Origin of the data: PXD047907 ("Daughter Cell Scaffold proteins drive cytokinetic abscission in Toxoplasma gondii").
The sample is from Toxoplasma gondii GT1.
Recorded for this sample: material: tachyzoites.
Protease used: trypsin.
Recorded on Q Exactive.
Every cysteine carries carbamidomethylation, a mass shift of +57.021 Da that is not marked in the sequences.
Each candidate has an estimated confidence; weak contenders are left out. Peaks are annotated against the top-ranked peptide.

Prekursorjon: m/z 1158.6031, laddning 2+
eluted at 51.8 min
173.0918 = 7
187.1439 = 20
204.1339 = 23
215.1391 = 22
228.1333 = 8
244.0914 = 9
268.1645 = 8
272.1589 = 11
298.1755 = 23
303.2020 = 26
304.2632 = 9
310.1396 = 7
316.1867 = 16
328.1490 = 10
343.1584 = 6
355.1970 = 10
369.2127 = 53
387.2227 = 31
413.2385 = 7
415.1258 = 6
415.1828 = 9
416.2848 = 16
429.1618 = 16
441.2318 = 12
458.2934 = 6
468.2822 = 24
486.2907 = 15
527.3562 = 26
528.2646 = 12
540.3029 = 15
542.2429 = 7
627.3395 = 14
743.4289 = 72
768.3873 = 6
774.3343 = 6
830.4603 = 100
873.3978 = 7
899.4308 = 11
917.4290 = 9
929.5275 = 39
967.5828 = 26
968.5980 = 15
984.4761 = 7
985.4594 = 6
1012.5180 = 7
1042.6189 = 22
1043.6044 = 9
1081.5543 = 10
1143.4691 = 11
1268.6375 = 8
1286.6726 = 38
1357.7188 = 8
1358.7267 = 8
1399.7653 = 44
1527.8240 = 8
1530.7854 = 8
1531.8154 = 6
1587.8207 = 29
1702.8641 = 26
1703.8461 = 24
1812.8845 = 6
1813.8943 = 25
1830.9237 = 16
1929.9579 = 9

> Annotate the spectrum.
y8 (830.46), y7 (743.43), b4-H2O (369.21), y13 (1399.77), y9 (929.53), y12 (1286.67), b4 (387.22), y15 (1587.82), y16 (1702.86), y3 (303.20), y17-NH3 (1813.89), b5-H2O (468.28), b3-H2O (298.18), y2 (204.13), y10 (1042.62), b2 (215.14), a2 (187.14), y4 (416.28), b3 (316.19), y17 (1830.92), internal-PTEIV (540.30), b5 (486.29), internal-PTEI (441.23), internal-TAV (272.16), b9-H2O (899.43), internal-PTE (328.15), b9 (917.43), internal-QD (244.09), y18 (1929.96), internal-SPTE (415.18), y14 (1530.79), internal-VQ (228.13), internal-TA (173.09), b10-H2O (1012.52), internal-PTE-H2O (310.14), y17-H2O (1812.88), internal-VQD (343.16), a5 (458.29), b8-H2O (768.39)

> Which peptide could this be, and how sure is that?
TLTAVQDGMLEDIVSPTEIVGK (confidence 99%)

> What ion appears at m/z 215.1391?
m/z 215.1391 is identified as b2, representing the first 2 residues (TL), charge 1+.

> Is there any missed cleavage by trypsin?
It has none.

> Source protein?
40S ribosomal protein S7 (TGGT1_239100, A0A125YZ18), residues 121 to 142.

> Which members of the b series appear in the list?
b2, b3, b4, b5 and b9.